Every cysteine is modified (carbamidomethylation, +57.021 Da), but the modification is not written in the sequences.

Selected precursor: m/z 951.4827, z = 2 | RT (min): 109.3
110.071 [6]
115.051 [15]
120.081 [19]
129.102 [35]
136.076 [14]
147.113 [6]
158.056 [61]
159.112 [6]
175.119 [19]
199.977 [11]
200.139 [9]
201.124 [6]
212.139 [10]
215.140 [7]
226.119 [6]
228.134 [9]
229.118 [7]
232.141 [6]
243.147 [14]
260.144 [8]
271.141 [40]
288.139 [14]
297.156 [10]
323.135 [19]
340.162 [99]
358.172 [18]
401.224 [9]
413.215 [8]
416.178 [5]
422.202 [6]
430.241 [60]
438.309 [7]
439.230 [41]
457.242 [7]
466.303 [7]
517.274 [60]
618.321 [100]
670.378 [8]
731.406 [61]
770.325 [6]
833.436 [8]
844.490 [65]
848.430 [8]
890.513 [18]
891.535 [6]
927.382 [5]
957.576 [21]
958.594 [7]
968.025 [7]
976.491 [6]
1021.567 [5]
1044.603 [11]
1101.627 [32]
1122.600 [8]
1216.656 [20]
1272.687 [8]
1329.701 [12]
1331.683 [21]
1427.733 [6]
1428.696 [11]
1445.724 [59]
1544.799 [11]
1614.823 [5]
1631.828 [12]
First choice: [Carbamyl]-NISVNDDGSILITSPTGR
Confidence in the match: probable
Other contenders: -
PTMs: carbamylation on the N-terminus; Theoretical neutral mass: 1900.9490 Da; Intensity explained: 72%; Backbone bonds with an ion: 16 of 17; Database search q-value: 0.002; Observed mass: 1900.951 Da
Peak annotations:
158.056 → b1
175.119 → y1
201.124 → internal IS
215.140 → internal IT
232.141 → y2
243.147 → a2
271.141 → b2
340.162 → b3-H2O
358.172 → b3
413.215 → y4-NH3
416.178 → internal SVND
430.241 → y4
439.230 → b4-H2O
457.242 → b4
517.274 → y5
618.321 → y6
731.406 → y7
844.490 → y8
927.382 → b9-H2O
957.576 → y9
1044.603 → y10
1101.627 → y11
1216.656 → y12
1331.683 → y13
1428.696 → y14-NH3
1445.724 → y14
1544.799 → y15
1631.828 → y16

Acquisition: The sample under study is from Tenebrio molitor. Sample details: material: ovary; time: 1 days post-eclosion. Digest: trypsin. Instrument used: Q Exactive HF. Fragmentation used: HCD.